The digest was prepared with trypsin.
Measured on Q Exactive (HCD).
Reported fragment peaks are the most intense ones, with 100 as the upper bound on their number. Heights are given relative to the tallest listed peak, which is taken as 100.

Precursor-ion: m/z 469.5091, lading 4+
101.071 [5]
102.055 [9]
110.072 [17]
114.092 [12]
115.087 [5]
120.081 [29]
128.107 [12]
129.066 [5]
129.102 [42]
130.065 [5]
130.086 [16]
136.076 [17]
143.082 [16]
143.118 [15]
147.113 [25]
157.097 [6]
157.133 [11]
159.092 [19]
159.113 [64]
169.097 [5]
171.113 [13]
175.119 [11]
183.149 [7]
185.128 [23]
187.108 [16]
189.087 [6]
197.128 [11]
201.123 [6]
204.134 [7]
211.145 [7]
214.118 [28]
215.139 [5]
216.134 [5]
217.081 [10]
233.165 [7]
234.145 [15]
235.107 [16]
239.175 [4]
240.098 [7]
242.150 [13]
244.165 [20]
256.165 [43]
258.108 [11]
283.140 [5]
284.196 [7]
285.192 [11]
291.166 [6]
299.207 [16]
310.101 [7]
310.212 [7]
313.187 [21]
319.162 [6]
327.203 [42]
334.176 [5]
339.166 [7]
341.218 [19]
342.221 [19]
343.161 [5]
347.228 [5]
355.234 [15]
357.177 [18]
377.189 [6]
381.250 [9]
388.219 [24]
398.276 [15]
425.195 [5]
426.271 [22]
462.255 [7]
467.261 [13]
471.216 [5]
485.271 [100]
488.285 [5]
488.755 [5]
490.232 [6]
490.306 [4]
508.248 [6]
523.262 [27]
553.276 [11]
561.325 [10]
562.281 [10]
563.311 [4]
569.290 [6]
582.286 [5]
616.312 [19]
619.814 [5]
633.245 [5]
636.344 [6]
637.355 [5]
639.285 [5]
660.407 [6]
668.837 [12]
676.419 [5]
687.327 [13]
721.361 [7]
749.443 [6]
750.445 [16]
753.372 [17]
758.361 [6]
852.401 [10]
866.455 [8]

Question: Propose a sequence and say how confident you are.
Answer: LAAAVLGGVEQIHMPPGSK
Chance of being right: 99%
Could also be: none

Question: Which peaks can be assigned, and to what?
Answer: 101.071: imm Q, 102.055: imm E, 110.072: imm H, 129.102: y(1)-H2O, 130.086: y(1)-NH3, 147.113: y(1), 157.133: a(2), 185.128: b(2), 214.118: internal-AAA, 216.134: y(2)-H2O, 234.145: y(2), 242.150: internal-AAV, 256.165: b(3), 284.196: internal-AVL, 291.166: y(3), 299.207: a(4), 313.187: internal-AAAV, 327.203: b(4), 339.166: internal-PPGS, 341.218: internal-AVLG, 343.161: internal-GGVE, 355.234: internal-AAVL, 357.177: internal-VEQ, 377.189: y(7)^2, 388.219: y(4), 398.276: a(5), 426.271: b(5), 467.261: y(5)-H2O, 485.271: y(5), 488.755: y(9)-H2O^2, 508.248: internal-EQIH, 553.276: y(10)-H2O^2, 562.281: y(10)^2, 616.312: y(6), 668.837: y(13)^2, 753.372: y(7), 866.455: y(8)

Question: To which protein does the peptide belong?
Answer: rRNA 2'-O-methyltransferase fibrillarin (Fib, Q9W1V3), residues 169 to 187.

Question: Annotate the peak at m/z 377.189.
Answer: The identity of the m/z 377.189 peak is y(7)^2: the last 7 residues (HMPPGSK), charge 2+.

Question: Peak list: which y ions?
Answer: y1, y2, y3, y4, y5, y6, y7, y8, y10 and y13.